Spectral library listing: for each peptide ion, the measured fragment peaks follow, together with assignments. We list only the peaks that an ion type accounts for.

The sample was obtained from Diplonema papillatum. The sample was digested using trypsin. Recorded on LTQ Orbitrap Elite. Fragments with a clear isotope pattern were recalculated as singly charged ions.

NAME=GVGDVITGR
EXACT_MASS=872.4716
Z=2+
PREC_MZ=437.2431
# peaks
129.1032;0.42 a2
157.0984;0.20 b2
175.1205;0.01 y1
214.1202;0.05 b3
232.1420;0.03 y2
272.1265;0.03 int VGD
273.1762;0.02 y5++
311.1373;0.01 b4-H2O
329.1481;0.09 b4
333.1906;0.12 y3
400.2221;0.04 y8-NH3++
408.7348;0.02 y8++
446.2757;0.29 y4
545.3446;0.18 y5
660.3723;0.10 y6
699.3848;0.01 y7-H2O
717.3946;1.00 y7
$$$$
Probability: 0.99